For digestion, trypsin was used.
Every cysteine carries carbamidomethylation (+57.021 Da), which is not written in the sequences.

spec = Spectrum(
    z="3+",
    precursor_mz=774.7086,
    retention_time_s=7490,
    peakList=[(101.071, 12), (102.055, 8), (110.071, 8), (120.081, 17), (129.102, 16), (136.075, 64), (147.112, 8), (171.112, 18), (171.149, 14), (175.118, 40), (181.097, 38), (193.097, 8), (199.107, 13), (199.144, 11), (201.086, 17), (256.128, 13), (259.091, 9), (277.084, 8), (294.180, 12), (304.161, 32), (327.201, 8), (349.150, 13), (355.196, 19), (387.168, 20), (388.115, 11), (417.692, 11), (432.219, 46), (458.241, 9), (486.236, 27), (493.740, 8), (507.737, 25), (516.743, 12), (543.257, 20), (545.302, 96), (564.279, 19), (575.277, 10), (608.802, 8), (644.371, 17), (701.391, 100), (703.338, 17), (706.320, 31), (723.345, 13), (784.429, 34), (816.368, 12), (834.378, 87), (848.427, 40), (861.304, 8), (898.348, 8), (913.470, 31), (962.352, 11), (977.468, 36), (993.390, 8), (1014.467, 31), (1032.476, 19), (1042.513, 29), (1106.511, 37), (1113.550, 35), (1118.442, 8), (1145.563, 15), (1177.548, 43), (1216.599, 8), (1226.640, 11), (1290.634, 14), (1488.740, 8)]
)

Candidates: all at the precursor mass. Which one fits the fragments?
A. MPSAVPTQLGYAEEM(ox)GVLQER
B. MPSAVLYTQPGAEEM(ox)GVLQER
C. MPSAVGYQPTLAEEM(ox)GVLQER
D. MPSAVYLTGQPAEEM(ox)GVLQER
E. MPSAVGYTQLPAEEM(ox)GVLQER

Final answer: C, MPSAVGYQPTLAEEM(ox)GVLQER. Matched b and y ions by option: 14 for A, 14 for B, 20 for C, 14 for D and 16 for E.

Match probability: 0.98
Marked peaks:
m/z 101.071: imm. Q
m/z 102.055: imm. E
m/z 136.075: imm. Y
m/z 171.112: int(AV)
m/z 175.118: y1
m/z 181.097: int(PT-H2O)
m/z 199.107: int(PT)
m/z 201.086: int(AE)
m/z 256.128: int(PSA)
m/z 259.091: int(EE)
m/z 277.084: int(EM(ox))
m/z 304.161: y2
m/z 349.150: int(GYQ)
m/z 355.196: int(PSAV)
m/z 387.168: b4
m/z 432.219: y3
m/z 458.241: a5
m/z 486.236: b5
m/z 543.257: b6
m/z 545.302: y4
m/z 575.277: int(PSAVGY)
m/z 644.371: y5
m/z 701.391: y6
m/z 706.320: b7
m/z 784.429: y7-CH4SO
m/z 816.368: b8-H2O
m/z 834.378: b8
m/z 848.427: y7
m/z 913.470: y8-CH4SO
m/z 977.468: y8
m/z 1014.467: b10-H2O
m/z 1032.476: b10
m/z 1042.513: y9-CH4SO
m/z 1106.511: y9
m/z 1113.550: y10-CH4SO
m/z 1145.563: b11
m/z 1177.548: y10
m/z 1216.599: b12
m/z 1226.640: y11-CH4SO
m/z 1290.634: y11
m/z 1488.740: y13